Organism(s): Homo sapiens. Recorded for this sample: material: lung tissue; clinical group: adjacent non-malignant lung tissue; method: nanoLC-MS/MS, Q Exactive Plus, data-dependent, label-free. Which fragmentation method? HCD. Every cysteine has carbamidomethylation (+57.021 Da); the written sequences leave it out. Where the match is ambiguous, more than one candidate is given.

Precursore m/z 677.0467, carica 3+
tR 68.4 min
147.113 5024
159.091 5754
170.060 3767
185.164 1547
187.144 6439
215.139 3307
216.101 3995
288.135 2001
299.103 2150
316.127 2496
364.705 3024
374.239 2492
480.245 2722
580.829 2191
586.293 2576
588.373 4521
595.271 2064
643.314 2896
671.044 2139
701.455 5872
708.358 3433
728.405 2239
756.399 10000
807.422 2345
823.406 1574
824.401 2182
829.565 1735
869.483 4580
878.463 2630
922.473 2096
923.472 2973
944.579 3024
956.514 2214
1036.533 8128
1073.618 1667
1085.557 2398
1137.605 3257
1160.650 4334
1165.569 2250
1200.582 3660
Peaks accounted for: 147.11 y1+, 187.14 internal LT-CO, 215.14 internal LT, 374.24 y4+, 580.83 y11++, 586.29 b6+, 588.37 y6+, 643.31 b7+, 671.04 prec-H2O+++, 701.46 y7+, 728.41 a8+, 756.40 b8+, 869.48 b9+, 944.58 y9+, 956.51 b10+, 1073.62 y10+, 1085.56 b11+, 1160.65 y11+, 1200.58 b12+
Sequences that fit: {"GTGRVDGILSEDKLTIGGIK": 0.99}
Molecular formula: C87H153N25O30 | Monoisotopic mass: 2028.1215 Da | Error: -1.6 ppm | Bonds covered: 11 of 19 | Protein match: Napsin-A (NAPSA, O96009) | Precursor neutral mass: 2028.118 Da | Order taken from the database: G1-D6, T15-I16, G17-I19